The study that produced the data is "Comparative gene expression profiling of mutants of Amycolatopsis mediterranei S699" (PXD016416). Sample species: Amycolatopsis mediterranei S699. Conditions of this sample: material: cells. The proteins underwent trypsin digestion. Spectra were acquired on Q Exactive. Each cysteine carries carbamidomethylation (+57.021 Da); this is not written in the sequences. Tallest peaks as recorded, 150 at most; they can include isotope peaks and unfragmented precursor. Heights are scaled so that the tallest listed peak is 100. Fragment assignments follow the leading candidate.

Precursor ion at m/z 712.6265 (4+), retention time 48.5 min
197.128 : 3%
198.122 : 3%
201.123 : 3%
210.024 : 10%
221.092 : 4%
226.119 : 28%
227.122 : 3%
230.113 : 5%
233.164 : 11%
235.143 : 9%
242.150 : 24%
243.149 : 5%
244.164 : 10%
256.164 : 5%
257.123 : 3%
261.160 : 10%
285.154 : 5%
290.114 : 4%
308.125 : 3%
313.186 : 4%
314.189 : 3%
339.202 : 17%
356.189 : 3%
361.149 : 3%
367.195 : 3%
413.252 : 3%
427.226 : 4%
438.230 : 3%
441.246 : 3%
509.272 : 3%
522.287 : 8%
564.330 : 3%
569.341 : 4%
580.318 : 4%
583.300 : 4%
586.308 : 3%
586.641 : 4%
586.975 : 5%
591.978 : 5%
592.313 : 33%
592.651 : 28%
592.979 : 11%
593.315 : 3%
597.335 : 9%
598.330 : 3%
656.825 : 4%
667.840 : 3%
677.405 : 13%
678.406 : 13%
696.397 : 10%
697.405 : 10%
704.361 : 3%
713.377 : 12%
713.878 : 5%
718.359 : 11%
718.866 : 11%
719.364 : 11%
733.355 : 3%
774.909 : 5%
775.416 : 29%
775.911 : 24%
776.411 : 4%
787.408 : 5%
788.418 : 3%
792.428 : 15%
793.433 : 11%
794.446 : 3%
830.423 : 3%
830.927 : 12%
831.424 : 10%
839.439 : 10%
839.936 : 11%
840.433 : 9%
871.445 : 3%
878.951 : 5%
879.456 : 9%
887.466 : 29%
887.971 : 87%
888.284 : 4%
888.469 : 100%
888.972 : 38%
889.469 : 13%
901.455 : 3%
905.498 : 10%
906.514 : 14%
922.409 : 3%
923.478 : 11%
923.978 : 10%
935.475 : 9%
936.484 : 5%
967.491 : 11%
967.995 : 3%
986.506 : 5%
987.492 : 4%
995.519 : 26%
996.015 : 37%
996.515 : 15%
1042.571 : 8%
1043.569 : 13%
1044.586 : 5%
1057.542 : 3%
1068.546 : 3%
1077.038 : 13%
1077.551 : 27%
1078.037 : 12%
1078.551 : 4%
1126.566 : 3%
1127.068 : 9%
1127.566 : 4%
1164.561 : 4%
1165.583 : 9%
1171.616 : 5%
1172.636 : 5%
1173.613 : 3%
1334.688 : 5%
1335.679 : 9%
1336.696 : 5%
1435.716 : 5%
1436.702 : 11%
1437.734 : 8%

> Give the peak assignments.
775.42	y6-NH3
887.47	y14²⁺
242.15	b3
339.20	y5²⁺
792.43	y6
678.41	b8-H2O
677.41	y5
1077.04	b21-H2O²⁺
719.36	y11²⁺ M+2
718.36	y11²⁺
718.87	y11²⁺ M+1
793.43	y6 M+1
696.40	b8
905.50	y7
879.46	y14-NH3²⁺ M+1
597.34	b7
1042.57	y8
774.91	y12²⁺
591.98	y14³⁺
1435.72	y11
1334.69	y10
256.16	int LAA
1171.62	b13
285.15	int QGV
986.51	b11-NH3
878.95	y14-NH3²⁺
290.11	int YGS-H2O
580.32	b7-NH3
313.19	b4
569.34	a7
830.42	y13-NH3²⁺
257.12	int AQG
586.31	y9²⁺
1057.54	b12-NH3
667.84	y10²⁺
564.33	y4
308.13	int YGS
441.25	b5
356.19	int AQGV
413.25	a5

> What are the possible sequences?
GLAAQGVVYGSAPQLTYEHLDLNFKR
Probability: 99%

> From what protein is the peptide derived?
Dipeptide/oligopeptide ABC transporter periplasmic protein (RAM_41245, A0A9R0P5V1), residues 325 to 350.

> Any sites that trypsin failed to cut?
1; cleavage was missed after K25.

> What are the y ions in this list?
y4, y5, y6, y7, y8, y9, y10, y11, y12 and y14.